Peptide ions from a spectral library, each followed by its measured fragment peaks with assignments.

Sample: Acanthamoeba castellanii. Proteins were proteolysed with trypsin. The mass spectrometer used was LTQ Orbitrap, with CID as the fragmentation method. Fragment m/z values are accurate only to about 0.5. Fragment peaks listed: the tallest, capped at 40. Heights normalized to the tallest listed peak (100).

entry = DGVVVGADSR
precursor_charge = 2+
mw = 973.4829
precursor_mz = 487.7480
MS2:
ion 244.14: 8 = a3 or y2-H2O
ion 246.11: 12
ion 260.18: 22
ion 265.06: 6
ion 272.19: 21 = b3
ion 358.19: 16
ion 370.45: 10
ion 371.22: 26 = b4
ion 372.17: 7 = b4+i
ion 377.22: 11 = y3
ion 387.70: 8
ion 393.86: 13
ion 399.03: 34
ion 400.06: 17
ion 415.78: 8
ion 425.94: 6
ion 428.75: 8
ion 438.58: 7
ion 443.86: 10
ion 448.27: 13 = y4
ion 449.79: 6
ion 452.07: 15
ion 453.23: 10
ion 459.09: 7
ion 460.09: 10
ion 469.06: 14
ion 470.08: 94
ion 470.96: 32
ion 472.01: 10
ion 473.57: 9
ion 478.57: 15
ion 479.44: 14
ion 505.24: 100 = y5
ion 506.23: 13 = y5+i
ion 527.26: 6 = b6
ion 598.60: 6
ion 604.31: 81 = y6
ion 605.31: 15 = y6+i
ion 703.34: 56 = y7
ion 704.48: 23 = y7+i
//
Assignment confidence: almost certain

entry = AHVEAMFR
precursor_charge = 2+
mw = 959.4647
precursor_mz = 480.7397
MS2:
ion 209.13: 46 = b2
ion 291.10: 6
ion 307.35: 7
ion 308.28: 30 = b3
ion 322.25: 11 = y2
ion 353.32: 9
ion 365.14: 10
ion 366.90: 8
ion 381.20: 7
ion 385.11: 7
ion 386.77: 10
ion 399.20: 8
ion 421.11: 9
ion 434.25: 6
ion 436.98: 19
ion 438.26: 7
ion 439.77: 7
ion 440.64: 7
ion 442.93: 7
ion 445.26: 56 = y7²⁺
ion 445.89: 19
ion 451.24: 7
ion 452.77: 11
ion 453.37: 6 = y3
ion 456.21: 9
ion 462.21: 10
ion 463.03: 100
ion 463.76: 30
ion 467.93: 12
ion 471.49: 17
ion 472.43: 31
ion 474.37: 6
ion 525.53: 9
ion 639.23: 6 = b6
ion 653.40: 38 = y5
ion 654.37: 24
ion 663.86: 10
ion 683.87: 6
ion 752.56: 92 = y6
ion 753.65: 31 = y6+i
//
Assignment confidence: almost certain

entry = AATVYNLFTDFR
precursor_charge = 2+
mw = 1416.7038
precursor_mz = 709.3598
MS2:
ion 226.15: 8 = b3-H2O
ion 297.26: 15
ion 322.22: 34 = y2
ion 325.25: 23 = b4-H2O
ion 334.24: 14
ion 343.23: 9 = b4
ion 437.46: 17
ion 488.32: 11 = b5-H2O
ion 506.33: 16 = b5
ion 538.29: 59 = y4
ion 602.34: 8 = b6-H2O
ion 603.31: 14 = b6-NH3
ion 629.64: 46
ion 638.70: 23 = y10²⁺
ion 665.45: 8
ion 674.48: 12
ion 685.47: 68 = y5
ion 686.52: 28 = y5+i
ion 690.48: 13
ion 691.54: 72
ion 692.46: 18
ion 698.22: 8
ion 700.57: 88 = prec-H2O²⁺
ion 701.43: 13
ion 716.49: 17 = b7-NH3
ion 733.42: 22 = b7
ion 798.56: 26 = y6
ion 799.62: 11 = y6+i
ion 862.48: 15 = b8-H2O
ion 863.59: 16
ion 912.49: 56 = y7
ion 913.50: 20 = y7+i
ion 946.61: 8
ion 949.33: 9
ion 981.50: 10 = b9
ion 1075.60: 100 = y8
ion 1076.67: 41 = y8+i
ion 1078.77: 9
ion 1096.55: 15 = b10
ion 1174.70: 11 = y9
//
Assignment confidence: almost certain

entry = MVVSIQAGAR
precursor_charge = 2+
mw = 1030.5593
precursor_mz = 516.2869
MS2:
ion 158.11: 5 = y1-NH3
ion 203.12: 26 = a2
ion 231.10: 31 = b2
ion 303.18: 10 = y3
ion 330.25: 9 = b3
ion 374.17: 30 = y4
ion 399.43: 6
ion 401.37: 36 = y8²⁺
ion 403.19: 7
ion 413.20: 15
ion 417.31: 10 = b4
ion 472.13: 5
ion 474.59: 7
ion 478.74: 7
ion 481.00: 5
ion 485.39: 7
ion 487.96: 6
ion 493.54: 8
ion 496.59: 11
ion 497.98: 21
ion 498.77: 18
ion 501.03: 17
ion 502.27: 36 = y5
ion 503.46: 6 = y5+i
ion 504.29: 9
ion 507.16: 19 = prec-H2O²⁺
ion 533.65: 6
ion 534.69: 5
ion 615.39: 17 = y6
ion 616.36: 5 = y6+i
ion 630.39: 7 = a6
ion 640.14: 7
ion 641.22: 6
ion 658.45: 7 = b6
ion 702.44: 64 = y7
ion 703.43: 24 = y7+i
ion 723.97: 8
ion 786.46: 5 = b8
ion 801.52: 100 = y8
ion 802.57: 40 = y8+i
//
Assignment confidence: almost certain